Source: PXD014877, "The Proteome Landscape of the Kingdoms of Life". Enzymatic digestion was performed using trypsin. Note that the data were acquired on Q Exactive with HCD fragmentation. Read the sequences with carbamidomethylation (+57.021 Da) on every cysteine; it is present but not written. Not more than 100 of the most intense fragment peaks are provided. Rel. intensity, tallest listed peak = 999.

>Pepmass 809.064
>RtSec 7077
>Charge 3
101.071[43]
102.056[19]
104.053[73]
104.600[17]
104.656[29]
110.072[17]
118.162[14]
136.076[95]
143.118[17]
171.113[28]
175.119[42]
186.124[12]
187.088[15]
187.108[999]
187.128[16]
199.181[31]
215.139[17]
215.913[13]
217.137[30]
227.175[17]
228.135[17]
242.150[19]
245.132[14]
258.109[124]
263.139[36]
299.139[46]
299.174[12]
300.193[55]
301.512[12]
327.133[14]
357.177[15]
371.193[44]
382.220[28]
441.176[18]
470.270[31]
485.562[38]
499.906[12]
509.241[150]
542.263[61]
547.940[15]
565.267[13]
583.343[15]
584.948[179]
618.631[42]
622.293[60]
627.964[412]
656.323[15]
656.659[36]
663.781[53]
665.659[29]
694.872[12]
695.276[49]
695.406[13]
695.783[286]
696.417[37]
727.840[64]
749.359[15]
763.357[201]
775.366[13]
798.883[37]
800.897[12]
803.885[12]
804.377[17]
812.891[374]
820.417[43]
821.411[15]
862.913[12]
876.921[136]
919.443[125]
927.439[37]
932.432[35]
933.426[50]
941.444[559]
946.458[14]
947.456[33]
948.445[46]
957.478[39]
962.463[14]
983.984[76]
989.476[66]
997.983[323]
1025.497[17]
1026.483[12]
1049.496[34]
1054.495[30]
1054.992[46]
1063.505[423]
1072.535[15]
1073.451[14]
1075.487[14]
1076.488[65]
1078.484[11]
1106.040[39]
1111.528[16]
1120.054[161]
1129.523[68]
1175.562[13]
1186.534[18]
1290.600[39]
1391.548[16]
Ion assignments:
187.11	y2
300.19	y3
382.22	b4
820.42	b8
957.48	b9
1129.52	b11
565.27	b11^2
727.84	b15^2
763.36	b16^2
812.89	b17^2
876.92	b18^2
941.44	b19^2
997.98	b20^2
1063.51	b21^2
1120.05	b22^2
862.91	y17-18^2
1049.50	y21-17^2
1111.53	b11-18
803.89	b17-18^2
804.38	b17-17^2
932.43	b19-18^2
989.48	b20-17^2
1054.50	b21-18^2
1054.99	b21-17^2
143.12	internal AV-28
171.11	internal AV
217.14	internal IM-28
228.14	internal VQ
245.13	internal IM
258.11	internal QE
299.17	internal AVQ
327.13	internal GDGP
357.18	internal VQE
371.19	internal QEI
101.07	imm(Q)
102.06	imm(E)
104.05	imm(M)
110.07	imm(H)
Interpretation: GRPAPGFHHGDGPGNAVQEIMIPA
Reliability: 0.99
Modifications: none | Theoretical neutral mass: 2424.1757 Da | Bond coverage: 12 of 23 | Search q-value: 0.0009 | Neutral mass: 2424.170 Da | Specificity: one end was not made by the enzyme | Residues whose order the peaks leave open: G1-A4, P5-H8, G10-D11, G12-N15, P23-A24